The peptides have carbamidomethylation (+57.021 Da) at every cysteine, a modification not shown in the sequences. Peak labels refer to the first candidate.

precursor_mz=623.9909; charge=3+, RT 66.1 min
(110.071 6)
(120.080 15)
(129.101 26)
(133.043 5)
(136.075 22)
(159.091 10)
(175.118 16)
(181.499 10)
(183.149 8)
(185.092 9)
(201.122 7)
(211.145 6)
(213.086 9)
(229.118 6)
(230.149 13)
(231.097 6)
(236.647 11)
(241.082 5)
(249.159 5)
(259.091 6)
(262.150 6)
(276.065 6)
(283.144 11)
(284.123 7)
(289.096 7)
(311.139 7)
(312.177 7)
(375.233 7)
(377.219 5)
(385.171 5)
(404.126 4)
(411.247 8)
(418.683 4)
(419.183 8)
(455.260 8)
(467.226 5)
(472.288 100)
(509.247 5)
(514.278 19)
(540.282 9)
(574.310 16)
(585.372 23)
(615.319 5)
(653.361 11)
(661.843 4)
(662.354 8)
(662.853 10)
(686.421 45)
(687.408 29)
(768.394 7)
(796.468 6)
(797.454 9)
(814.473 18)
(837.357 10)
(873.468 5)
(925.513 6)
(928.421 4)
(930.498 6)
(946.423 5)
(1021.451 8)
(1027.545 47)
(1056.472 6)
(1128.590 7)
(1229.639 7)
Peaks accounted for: immonium F 120.080; immonium C(cam) 133.043; immonium Y 136.075; y1 175.118; int LP-28 183.149; int LS 201.122; int LP 211.145; int ID 229.118; b2 230.149; y4^2 236.647; y2 262.150; int DC 276.065; int FY-28 283.144; int CQ 289.096; int FY 311.139; y3 375.233; b3 377.219; y4-17 455.260; y4 472.288; b4 540.282; y5 585.372; b5 653.361; y6 686.421; b6 768.394; y7-18 796.468; y7-17 797.454; y7 814.473; y8-17 925.513; b7 928.421; b8 1056.472
Putative peptide: TKFYIDCQQTLPLSR
Confidence: 99%
Runners-up: nothing close
Mods: only the fixed ones | Chemical formula: C83H132N22O25S | Monoisotopic mass: 1868.9455 Da | Precursor mass error: +2.9 ppm | Intensity explained: 55% | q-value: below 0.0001 | From protein: H/ACA ribonucleoprotein complex subunit (TGME49_272010, A0A125YY66) | Position in protein: 120-134 | Species: Toxoplasma gondii | Residues whose order the peaks leave open: T1-K2
Probable co-eluting peptide: EETPDATTPGWLYVHR (3+, m/z 624.64): b2 259.091; y2 312.177; y3 411.247; y4 574.310; y6 873.468; y7 930.498; y8 1027.545; y9 1128.590; y10 1229.639

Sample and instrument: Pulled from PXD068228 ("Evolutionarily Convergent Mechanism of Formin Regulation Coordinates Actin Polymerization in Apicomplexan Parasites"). Organism of origin: Toxoplasma gondii ME49. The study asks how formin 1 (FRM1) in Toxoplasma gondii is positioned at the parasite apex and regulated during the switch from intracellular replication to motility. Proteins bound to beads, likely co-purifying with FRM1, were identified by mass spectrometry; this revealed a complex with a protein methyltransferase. Experimental condition: strain: ME49; extract: in-gel tryptic digest. Peptides were produced with trypsin as the protease. The mass spectrometer was Orbitrap Eclipse.